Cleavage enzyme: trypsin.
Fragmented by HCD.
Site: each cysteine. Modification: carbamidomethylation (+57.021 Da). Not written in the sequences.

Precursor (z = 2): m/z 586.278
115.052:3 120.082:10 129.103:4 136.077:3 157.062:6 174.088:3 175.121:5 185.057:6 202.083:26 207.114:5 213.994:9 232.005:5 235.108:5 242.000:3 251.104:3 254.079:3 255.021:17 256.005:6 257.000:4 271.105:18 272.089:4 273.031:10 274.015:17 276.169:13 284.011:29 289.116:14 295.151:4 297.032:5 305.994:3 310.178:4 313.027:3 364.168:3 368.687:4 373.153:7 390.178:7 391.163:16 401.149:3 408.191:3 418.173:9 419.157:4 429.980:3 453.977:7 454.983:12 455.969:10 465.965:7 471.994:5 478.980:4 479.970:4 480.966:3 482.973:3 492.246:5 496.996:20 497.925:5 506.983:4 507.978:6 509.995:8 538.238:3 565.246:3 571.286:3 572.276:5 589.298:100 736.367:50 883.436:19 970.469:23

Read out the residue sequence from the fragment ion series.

The uncharged mass of the precursor at m/z 586.278 (2+) is 1170.541 Da.

Series: y; read from: C-terminus; start: water plus a proton (19.018):
y1 175.121: +156.103 = R
y2 276.169: +101.048 = T
y4 492.246: +216.077 = a gap (could be D + T, or E + S, in either order)
y5 589.298: +97.052 = P
y6 736.367: +147.069 = F
y7 883.436: +147.069 = F
y8 970.469: +87.033 = S
Intact peptide (MH+) less the final y ion: 201.08 = a gap (could be N + S, in either order)

From the N-terminus, the b series, with one proton (1.007) as its origin:
b2 202.083: +201.076 = a gap (could be N + S, in either order)
b3 289.116: +87.033 = S

Combined: [gap 201.076]SFFP[gap 216.077]TR. These steps give only the mass of each gap.

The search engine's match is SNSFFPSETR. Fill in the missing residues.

- SN: calculated 201.075, observed 201.076
- SE: calculated 216.075, observed 216.077
Calculated mass 1170.531 Da; observed 1170.541 Da.

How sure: very strong
Ions assigned: y1 (175.12), y2 (276.17), y4 (492.25), y5 (589.30), y5 2+ (295.15), y6 (736.37), y6 2+ (368.69), y7 (883.44), y8 (970.47), b2 (202.08), b3 (289.12), y5-H2O (571.29), y5-NH3 (572.28), b2-NH3 (185.06), b3-H2O (271.11), b3-NH3 (272.09), b4-H2O (418.17), b4-NH3 (419.16), b5-H2O (565.25), a2 (174.09), int SF-CO (207.11), int SF (235.11), F immonium (120.08)